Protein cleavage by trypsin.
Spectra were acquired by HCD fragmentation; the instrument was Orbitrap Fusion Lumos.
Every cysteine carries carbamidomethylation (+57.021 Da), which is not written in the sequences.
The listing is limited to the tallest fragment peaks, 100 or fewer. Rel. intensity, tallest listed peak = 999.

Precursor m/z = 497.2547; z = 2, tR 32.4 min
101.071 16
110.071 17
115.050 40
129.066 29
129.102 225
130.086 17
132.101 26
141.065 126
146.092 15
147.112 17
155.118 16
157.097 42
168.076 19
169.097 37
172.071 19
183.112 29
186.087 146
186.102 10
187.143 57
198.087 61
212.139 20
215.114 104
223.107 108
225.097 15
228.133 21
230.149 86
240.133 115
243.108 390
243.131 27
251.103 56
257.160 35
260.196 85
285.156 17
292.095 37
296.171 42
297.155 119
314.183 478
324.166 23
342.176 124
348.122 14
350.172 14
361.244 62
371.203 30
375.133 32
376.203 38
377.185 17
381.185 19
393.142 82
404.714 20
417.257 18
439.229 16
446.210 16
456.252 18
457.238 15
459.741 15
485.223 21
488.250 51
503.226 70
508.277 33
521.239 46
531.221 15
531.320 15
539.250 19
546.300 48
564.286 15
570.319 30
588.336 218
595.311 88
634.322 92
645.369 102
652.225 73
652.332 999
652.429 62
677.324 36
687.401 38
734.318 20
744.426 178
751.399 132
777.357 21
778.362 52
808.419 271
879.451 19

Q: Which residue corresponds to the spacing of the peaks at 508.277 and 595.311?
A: Gap: 87.034 | Match: serine (S) | Residue mass: 87.032

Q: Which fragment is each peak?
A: 101.07: internal GA-CO; 115.05: b2+; 129.07: internal GA; 129.10: internal GV-CO; 132.10: y1+; 157.10: internal GV; 168.08: b3-H2O+; 186.09: b3+; 212.14: internal TK-H2O; 215.11: a4+; 225.10: b4-H2O+; 228.13: internal AGV; 230.15: internal TK; 243.11: b4+; 260.20: y2+; 285.16: internal GAGV; 292.10: internal GSM[Oxidation]; 314.18: a5+; 324.17: b5-H2O+; 342.18: b5+; 361.24: y3+; 376.20: y7++; 377.19: internal M[Oxidation]TK; 381.19: b6-H2O+; 393.14: internal GSM[Oxidation]T; 404.71: y8++; 459.74: y10-H2O++; 488.25: prec-H2O++; 508.28: y4+; 588.34: y6-CH4SO+; 595.31: y5+; 634.32: y6-H2O+; 652.33: y6+; 687.40: y7-CH4SO+; 734.32: b9+; 744.43: y8-CH4SO+; 751.40: y7+; 808.42: y8+; 879.45: y9+

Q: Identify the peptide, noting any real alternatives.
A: GGAGVGSM[Oxidation]TKI 99%

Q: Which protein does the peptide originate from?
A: Small ribosomal subunit protein eS19 (Rps19, Q9CZX8), residues 68 to 78.

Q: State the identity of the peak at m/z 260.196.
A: The signal at m/z 260.196 is annotated y2+: the last 2 residues (KI), charge 1+.